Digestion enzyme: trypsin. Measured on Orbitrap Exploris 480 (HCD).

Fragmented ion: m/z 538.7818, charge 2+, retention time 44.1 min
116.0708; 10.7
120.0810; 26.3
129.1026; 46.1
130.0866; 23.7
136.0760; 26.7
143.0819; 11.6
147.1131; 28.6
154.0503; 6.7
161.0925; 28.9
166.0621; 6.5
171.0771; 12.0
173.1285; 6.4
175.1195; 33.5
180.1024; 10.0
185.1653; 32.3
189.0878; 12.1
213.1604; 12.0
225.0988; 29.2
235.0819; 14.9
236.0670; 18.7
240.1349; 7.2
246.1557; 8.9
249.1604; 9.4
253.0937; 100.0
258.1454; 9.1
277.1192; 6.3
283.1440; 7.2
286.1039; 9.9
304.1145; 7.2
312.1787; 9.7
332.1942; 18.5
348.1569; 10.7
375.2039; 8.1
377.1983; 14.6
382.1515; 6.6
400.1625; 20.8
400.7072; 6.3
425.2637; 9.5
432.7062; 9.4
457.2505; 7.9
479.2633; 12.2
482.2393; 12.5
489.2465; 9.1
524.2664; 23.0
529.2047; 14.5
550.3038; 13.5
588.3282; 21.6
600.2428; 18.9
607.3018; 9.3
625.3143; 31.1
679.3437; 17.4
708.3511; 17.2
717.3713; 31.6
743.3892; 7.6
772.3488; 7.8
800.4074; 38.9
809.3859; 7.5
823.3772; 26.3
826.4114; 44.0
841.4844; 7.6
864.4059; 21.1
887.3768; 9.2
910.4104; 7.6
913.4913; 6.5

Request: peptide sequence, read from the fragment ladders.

Precursor at m/z 538.7818 and 2+, hence neutral mass 1075.549 Da.

y series, read from the C-terminus, beginning at water plus a proton (19.018):
y1 175.1195: +156.1017 = R
y2 312.1787: +137.0592 = H
y3 425.2637: +113.0850 = L/I
y4 588.3282: +163.0645 = Y
y5 717.3713: +129.0431 = E
y6 864.4059: +147.0346 = M(+15.99)
From the last y ion to the whole peptide (MH+): 212.15 = possibly L/I + V (order not shown)

Putting the steps together: [212.15]M(ox)EYLHR. This is not a full sequence. L stands for leucine or isoleucine, which have the same mass.

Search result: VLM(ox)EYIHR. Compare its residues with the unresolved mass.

212.15: VL, 212.152 by calculation
Its calculated mass is 1075.548 Da, and the precursor gives 1075.549.

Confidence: 0.99
Peak identities: y6-CH4SO at 800.4074; y1 at 175.1195; a2 at 185.1653; y5 at 717.3713; imm. Y at 136.0760; y4 at 588.3282; y6 at 864.4059; b2 at 213.1604; y2 at 312.1787; y3 at 425.2637; y6++ at 432.7062; y7-CH4SO at 913.4913; y6-CH4SO++ at 400.7072
Likely co-fragmented peptide: DHFEAFGQK (2+, m/z 539.75): y1 at 147.1131; b2 at 253.0937; y3 at 332.1942; b3 at 400.1625; y4 at 479.2633; b4 at 529.2047; y5 at 550.3038; b5 at 600.2428; y6 at 679.3437; y7 at 826.4114